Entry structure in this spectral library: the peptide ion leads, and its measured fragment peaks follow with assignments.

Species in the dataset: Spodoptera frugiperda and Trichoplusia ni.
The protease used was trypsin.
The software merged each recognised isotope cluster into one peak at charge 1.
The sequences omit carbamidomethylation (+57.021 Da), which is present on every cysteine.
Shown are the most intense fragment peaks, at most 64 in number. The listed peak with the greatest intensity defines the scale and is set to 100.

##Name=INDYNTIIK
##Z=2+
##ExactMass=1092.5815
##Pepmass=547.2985
moz:110.0716, rel:22
moz:120.0810, rel:39
moz:129.1024, rel:69, label:y1-H2O
moz:130.0865, rel:54, label:y1-NH3
moz:131.1180, rel:11
moz:132.0769, rel:11
moz:136.0758, rel:33, label:imm Y
moz:141.1023, rel:20
moz:147.1129, rel:100, label:y1
moz:155.1180, rel:11
moz:173.1286, rel:43
moz:175.1192, rel:24
moz:183.1130, rel:87
moz:187.1442, rel:12
moz:198.0871, rel:13
moz:200.1394, rel:29, label:a2
moz:201.1236, rel:17
moz:211.1074, rel:55, label:b2-NH3
moz:213.1598, rel:11
moz:215.1389, rel:14
moz:216.0981, rel:17
moz:226.1182, rel:12
moz:228.1344, rel:67, label:b2
moz:229.0948, rel:12
moz:230.0773, rel:17
moz:243.1091, rel:41
moz:260.1970, rel:44, label:y2
moz:262.1399, rel:87
moz:325.1515, rel:35, label:b3-H2O
moz:340.1255, rel:16
moz:342.1767, rel:51
moz:357.1516, rel:24
moz:373.2809, rel:15, label:y3
moz:379.1614, rel:12, label:internal YNT
moz:393.1409, rel:16, label:internal NDY
moz:409.2086, rel:96
moz:436.1814, rel:12
moz:439.1900, rel:11
moz:474.3287, rel:16, label:y4
moz:476.1774, rel:30
moz:491.2326, rel:13
moz:494.1877, rel:26, label:internal DYNT
moz:522.2930, rel:33
moz:523.2960, rel:61
moz:535.2554, rel:19
moz:573.1899, rel:14
moz:588.3736, rel:23, label:y5
moz:589.2642, rel:11
moz:590.2131, rel:24
moz:607.3263, rel:14
moz:608.2330, rel:16
moz:621.3619, rel:11
moz:622.3651, rel:31
moz:686.2709, rel:13
moz:697.3880, rel:17
moz:703.2960, rel:18
moz:733.4032, rel:17
moz:751.4342, rel:27, label:y6
moz:790.3576, rel:13
moz:864.4646, rel:33
moz:866.4645, rel:32, label:y7
moz:963.4802, rel:21, label:y8-NH3
moz:978.5075, rel:21
moz:980.5052, rel:47, label:y8
END
Certainty: 99%

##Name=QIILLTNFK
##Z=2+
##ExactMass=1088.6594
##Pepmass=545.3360
moz:120.0810, rel:35, label:imm F
moz:129.0660, rel:29
moz:129.1023, rel:26, label:y1-H2O
moz:130.0863, rel:15, label:y1-NH3
moz:143.1179, rel:36
moz:147.1128, rel:28, label:y1
moz:157.1336, rel:6
moz:167.0815, rel:7
moz:169.1336, rel:11
moz:171.1128, rel:80
moz:185.0922, rel:8
moz:196.1445, rel:100
moz:197.1287, rel:59
moz:199.1805, rel:61, label:internal II-CO
moz:204.1343, rel:17
moz:214.1549, rel:91, label:a2
moz:216.0977, rel:21, label:internal TN
moz:224.1393, rel:50, label:b2-H2O
moz:225.1230, rel:8, label:b2-NH3
moz:227.1753, rel:36, label:internal II
moz:234.1235, rel:10
moz:239.1755, rel:15
moz:242.1499, rel:24, label:b2
moz:266.1500, rel:15
moz:276.1711, rel:7, label:y2-H2O
moz:284.1608, rel:8
moz:284.1968, rel:41
moz:294.1811, rel:44, label:y2
moz:303.2026, rel:18
moz:310.2123, rel:12, label:internal LLT-H2O
moz:311.1725, rel:10, label:internal LTN-H2O
moz:328.2206, rel:8, label:internal LLT
moz:329.1815, rel:11, label:internal LTN
moz:337.2231, rel:20, label:b3-H2O
moz:338.2052, rel:22, label:b3-NH3
moz:340.2588, rel:5, label:internal IIL
moz:355.2336, rel:7, label:b3
moz:363.1656, rel:10, label:internal TNF
moz:371.1718, rel:5
moz:390.2351, rel:6
moz:391.1973, rel:16, label:y3-NH3
moz:408.2240, rel:35, label:y3
moz:448.2568, rel:7
moz:450.3080, rel:18, label:b4-H2O
moz:469.2762, rel:7
moz:470.2345, rel:9
moz:476.2501, rel:7, label:internal LTNF
moz:487.2888, rel:83
moz:492.2457, rel:12, label:y4-NH3
moz:509.2717, rel:64, label:y4
moz:563.3915, rel:9, label:b5-H2O
moz:589.3333, rel:6
moz:604.3447, rel:6, label:y5-H2O
moz:605.3348, rel:5, label:y5-NH3
moz:622.3552, rel:60, label:y5
moz:634.3558, rel:10
moz:646.4286, rel:8
moz:691.3766, rel:58
moz:735.4390, rel:52, label:y6
moz:778.4816, rel:8, label:b7-H2O
moz:804.4622, rel:24
moz:848.5240, rel:42, label:y7
moz:917.5444, rel:8
moz:1071.6569, rel:14
END
Certainty: 99%

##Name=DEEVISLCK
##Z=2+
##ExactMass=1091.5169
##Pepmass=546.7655
moz:110.0715, rel:6
moz:120.0810, rel:26
moz:129.1023, rel:10, label:y1-H2O
moz:130.0864, rel:6, label:y1-NH3
moz:133.0430, rel:10, label:imm C(cam)
moz:136.0757, rel:8
moz:147.1127, rel:10, label:y1
moz:155.1177, rel:2
moz:157.0608, rel:3
moz:157.0971, rel:6
moz:166.0859, rel:2
moz:172.0604, rel:2
moz:173.1284, rel:3, label:internal IS-CO
moz:175.1189, rel:3
moz:181.0607, rel:18
moz:183.1128, rel:6, label:internal IS-H2O
moz:185.0558, rel:3
moz:185.1649, rel:3
moz:199.0713, rel:10
moz:201.1233, rel:10, label:internal IS
moz:203.1178, rel:9
moz:205.1003, rel:3
moz:214.0862, rel:100
moz:217.0818, rel:56, label:a2
moz:219.1159, rel:3
moz:227.0662, rel:2, label:b2-H2O
moz:229.1174, rel:6, label:internal EV
moz:231.1130, rel:9
moz:235.0746, rel:5
moz:235.1076, rel:5
moz:241.0817, rel:2
moz:245.0767, rel:51, label:b2
moz:274.1218, rel:5, label:internal LC
moz:288.1341, rel:4
moz:289.1328, rel:6, label:y2-H2O
moz:290.1165, rel:4, label:y2-NH3
moz:295.1108, rel:20
moz:296.1972, rel:5
moz:307.1430, rel:44, label:y2
moz:318.1448, rel:6
moz:346.1232, rel:2, label:a3
moz:356.1086, rel:5, label:b3-H2O
moz:361.1528, rel:4, label:internal SLC
moz:364.1310, rel:3
moz:374.1191, rel:25, label:b3
moz:382.1424, rel:8
moz:390.1982, rel:2
moz:393.2127, rel:2
moz:400.1526, rel:3
moz:411.2234, rel:4
moz:420.2275, rel:11, label:y3
moz:465.2110, rel:2
moz:473.1864, rel:2, label:b4
moz:483.2259, rel:5
moz:507.2591, rel:32, label:y4
moz:620.3429, rel:26, label:y5
moz:719.4112, rel:12, label:y6
moz:816.4099, rel:2
moz:830.4424, rel:2, label:y7-H2O
moz:848.4530, rel:9, label:y7
moz:937.4691, rel:2
moz:1022.4888, rel:3
moz:1048.4976, rel:5
moz:1066.5082, rel:3
END
Certainty: 99%

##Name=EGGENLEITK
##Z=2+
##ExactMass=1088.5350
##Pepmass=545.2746
moz:110.0716, rel:23
moz:115.0505, rel:7, label:internal GG
moz:129.1024, rel:57, label:y1-H2O
moz:130.0501, rel:9
moz:130.0865, rel:44, label:y1-NH3
moz:136.0759, rel:7
moz:141.0659, rel:26
moz:147.1129, rel:79, label:y1
moz:155.1180, rel:9
moz:159.0766, rel:26, label:a2
moz:169.0609, rel:61, label:b2-H2O
moz:170.0450, rel:14
moz:175.1192, rel:6
moz:183.1130, rel:10
moz:187.0715, rel:77, label:b2
moz:187.1442, rel:24, label:internal IT-CO
moz:198.0874, rel:20
moz:200.1395, rel:52, label:internal NL-CO
moz:215.1391, rel:18, label:internal IT
moz:218.1499, rel:10
moz:226.0823, rel:14, label:b3-H2O
moz:228.1343, rel:31, label:internal NL
moz:229.1181, rel:6
moz:230.1501, rel:24, label:y2-H2O
moz:238.0824, rel:9
moz:243.1339, rel:18, label:internal LE
moz:244.0930, rel:18, label:b3
moz:244.1651, rel:8
moz:248.1606, rel:100, label:y2
moz:283.1038, rel:21, label:internal GEN-H2O
moz:284.0861, rel:12
moz:294.1451, rel:7
moz:301.1141, rel:19, label:internal GEN
moz:326.1695, rel:8
moz:327.1299, rel:7
moz:339.1660, rel:6, label:internal ENL-H2O
moz:351.1660, rel:6
moz:355.1245, rel:14, label:b4-H2O
moz:357.1773, rel:21, label:internal ENL
moz:357.2484, rel:10
moz:361.2443, rel:49, label:y3
moz:379.2081, rel:8
moz:406.1355, rel:12
moz:428.2882, rel:6
moz:451.1546, rel:9
moz:452.1401, rel:14
moz:469.1664, rel:13, label:b5-H2O
moz:470.1525, rel:6, label:b5-NH3
moz:472.2775, rel:22, label:y4-H2O
moz:490.2903, rel:45, label:y4
moz:507.2703, rel:6
moz:519.2139, rel:6
moz:564.2409, rel:6
moz:582.2507, rel:26, label:b6-H2O
moz:603.3718, rel:30, label:y5
moz:700.3881, rel:13, label:y6-NH3
moz:717.4139, rel:36, label:y6
moz:735.4514, rel:7
moz:829.4323, rel:9, label:y7-NH3
moz:846.4745, rel:10
moz:875.4092, rel:6
moz:903.4766, rel:7, label:y8
moz:960.4983, rel:9, label:y9
moz:975.4374, rel:9
END
Certainty: 99%